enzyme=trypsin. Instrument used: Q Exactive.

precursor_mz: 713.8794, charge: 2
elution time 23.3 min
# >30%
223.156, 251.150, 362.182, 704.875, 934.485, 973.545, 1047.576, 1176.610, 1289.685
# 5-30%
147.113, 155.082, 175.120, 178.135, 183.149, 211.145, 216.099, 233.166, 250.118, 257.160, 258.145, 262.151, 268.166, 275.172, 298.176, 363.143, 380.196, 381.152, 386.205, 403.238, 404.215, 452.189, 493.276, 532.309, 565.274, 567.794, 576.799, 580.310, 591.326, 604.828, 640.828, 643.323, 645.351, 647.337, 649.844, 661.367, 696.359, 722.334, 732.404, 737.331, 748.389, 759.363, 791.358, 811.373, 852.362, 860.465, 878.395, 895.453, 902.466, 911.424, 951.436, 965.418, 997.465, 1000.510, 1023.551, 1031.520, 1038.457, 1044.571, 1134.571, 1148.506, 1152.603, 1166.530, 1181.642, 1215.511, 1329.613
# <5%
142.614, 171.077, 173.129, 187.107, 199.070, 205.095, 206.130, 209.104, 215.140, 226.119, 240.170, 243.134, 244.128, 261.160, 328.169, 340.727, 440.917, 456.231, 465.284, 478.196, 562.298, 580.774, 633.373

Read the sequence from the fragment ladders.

Given a precursor m/z of 713.8794 and a charge of 2+, the neutral mass equals 1425.744 Da.

The y series goes from the C-terminus, and its starting value is water plus a proton (19.018):
y1 147.113: +128.095 = K
y2 275.172: +128.059 = Q
y3 404.215: +129.043 = E
y4 532.309: +128.094 = K
y5 647.337: +115.028 = D
y6 748.389: +101.052 = T
y(n) 934.485: +186.096 = a gap that could be W, or S + V
y(n) 1047.576: +113.091 = L/I
y(n) 1176.610: +129.034 = E
y(n) 1289.685: +113.075 = L/I
Remainder from the last y ion to MH+: 137.07 = H

From the N-terminus, the b series, with one proton (1.007) as its origin:
b2 251.150: +250.143 = a gap that could be H + L/I
b3 380.196: +129.046 = E
b4 493.276: +113.080 = L/I
b5 580.310: +87.034 = S
b(n) 895.453: +315.143 = an unresolved gap
b(n) 1023.551: +128.098 = K
Last b ion to whole peptide (MH+, less water): 385.19 = an unresolved gap

Between the cleavages of b 580.310 and y 748.389, by the precursor mass: 99.06 = V

Assigned peptide HLEISVTDKEQK, theoretical mass 1425.746 Da. Telling L from I takes more than these masses.

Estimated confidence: secure, 99%
Peaks accounted for: 147.113 y1 +K, 275.172 y2 +Q, 404.215 y3 +E, 532.309 y4 +K, 647.337 y5 +D, 748.389 y6 +T, 934.485 y8 +SV, 1047.576 y9 +I, 1176.610 y10 +E, 1289.685 y11 +L, 645.351 y11++, 251.150 b2 +HL, 380.196 b3 +E, 493.276 b4 +I, 580.310 b5 +S, 895.453 b8 +VTD, 1023.551 b9 +K, 576.799 b10++ +E, 640.828 b11++ +Q, 257.160 y2-H2O, 258.145 y2-NH3, 386.205 y3-H2O, 362.182 b3-H2O, 562.298 b5-H2O, 661.367 b6-H2O, 1134.571 b10-H2O, 567.794 b10-H2O++, 223.156 a2, 465.284 a4, 704.875 precursor-H2O++, 187.107 internal SV, 215.140 internal LE-CO, 243.134 internal LE, 244.128 internal DK
Probable second peptide in the scan: PLSYSSPSSSEER, charge 2, m/z 713.33; its peaks: 175.120 y1, 211.145 b2, 298.176 b3, 791.358 y7, 965.418 y9, 1215.511 y11